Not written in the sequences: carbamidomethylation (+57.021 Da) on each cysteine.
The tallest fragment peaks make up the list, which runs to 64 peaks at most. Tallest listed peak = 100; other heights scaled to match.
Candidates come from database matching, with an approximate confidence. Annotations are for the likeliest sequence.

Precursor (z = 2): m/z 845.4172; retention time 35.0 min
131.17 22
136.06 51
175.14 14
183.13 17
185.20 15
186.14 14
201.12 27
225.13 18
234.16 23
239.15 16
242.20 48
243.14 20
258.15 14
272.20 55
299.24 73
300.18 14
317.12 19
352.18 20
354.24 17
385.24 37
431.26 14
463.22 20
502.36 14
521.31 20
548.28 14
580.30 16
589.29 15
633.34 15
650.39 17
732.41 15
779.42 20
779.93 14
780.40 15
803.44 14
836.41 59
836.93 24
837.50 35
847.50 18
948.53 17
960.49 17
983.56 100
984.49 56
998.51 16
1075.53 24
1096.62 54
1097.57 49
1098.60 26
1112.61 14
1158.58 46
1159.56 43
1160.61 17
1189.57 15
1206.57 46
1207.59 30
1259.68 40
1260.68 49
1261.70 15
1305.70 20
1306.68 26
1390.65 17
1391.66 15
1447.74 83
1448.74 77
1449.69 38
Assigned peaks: 183.13 = b2-18, 201.12 = b2, 272.20 = b3, 385.24 = b4, 431.26 = y5, 633.34 = y7, 836.41 = parent-18^2, 960.49 = y10, 1075.53 = y11, 1189.57 = y12-17, 1206.57 = y12, 1207.59 = y12 13C, 1259.68 = b12, 1305.70 = y13
Shortlist: {"SLALVMDDPDAMGAVGK": "high"}
Molecular formula: C71H120N18O25S2
Theoretical neutral mass: 1688.8113 Da
Intensity explained: 23%
Bonds covered: 8 of 16
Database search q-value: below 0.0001
Protein's organism: Nitrosopumilus maritimus
Residues the ladder does not order: S1-L2, D8-D10, A11-M12, G13-K17

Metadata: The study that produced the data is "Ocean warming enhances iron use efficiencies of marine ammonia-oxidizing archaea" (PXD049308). Organism of origin: Nitrosopumilus maritimus SCM1. Protein digestion was performed with trypsin. Source instrument: Orbitrap Fusion. Fragments were measured at unit resolution, so match them within 0.5 m/z.